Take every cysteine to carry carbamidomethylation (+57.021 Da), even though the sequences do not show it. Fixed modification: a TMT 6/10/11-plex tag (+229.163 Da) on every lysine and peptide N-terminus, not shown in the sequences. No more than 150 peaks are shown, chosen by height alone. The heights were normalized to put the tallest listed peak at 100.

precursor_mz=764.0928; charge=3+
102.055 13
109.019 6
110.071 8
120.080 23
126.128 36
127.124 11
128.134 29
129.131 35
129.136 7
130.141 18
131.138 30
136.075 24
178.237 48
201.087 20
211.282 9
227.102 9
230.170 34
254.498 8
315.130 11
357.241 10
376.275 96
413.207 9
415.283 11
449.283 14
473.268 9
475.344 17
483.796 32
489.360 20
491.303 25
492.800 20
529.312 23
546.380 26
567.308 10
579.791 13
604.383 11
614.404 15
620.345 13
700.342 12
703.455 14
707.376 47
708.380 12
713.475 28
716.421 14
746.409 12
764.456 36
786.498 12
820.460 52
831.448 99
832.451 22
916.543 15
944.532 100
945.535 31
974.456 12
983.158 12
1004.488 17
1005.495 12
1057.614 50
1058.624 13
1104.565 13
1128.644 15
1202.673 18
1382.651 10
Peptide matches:
- LELMDIIAENVLSEDK, very high, 99%
Monoisotopic mass: 2289.2543 Da
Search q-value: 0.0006
Protein match: Vacuolar protein sorting-associated protein 33A (A0ABI8AHF8)
Position in protein: 87-102
Protein's organism: Felis catus
Measured neutral mass: 2289.257 Da
Matched peaks: imm. E 102.055, tag reporter 126.128, tag reporter 127.124, tag reporter 128.134, tag reporter 129.131, tag reporter 129.136, tag reporter 130.141, tag reporter 131.138, internal AE 201.087, intact tag 230.170, internal AEN 315.130, y1 376.275, y2 491.303, y3 620.345, y4 707.376, y4 13C 708.380, b4 716.421, y5 820.460, b5 831.448, b5 13C 832.451, a6 916.543, b6 944.532, b6 13C 945.535, b7 1057.614, b7 13C 1058.624, b8 1128.644

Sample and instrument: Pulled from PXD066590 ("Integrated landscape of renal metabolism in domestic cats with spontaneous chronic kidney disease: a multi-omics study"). Sample from Felis catus. The sample: material: kidney medulla. The proteins were cleaved with trypsin. The mass spectrometer used for acquisition was Orbitrap Fusion Lumos.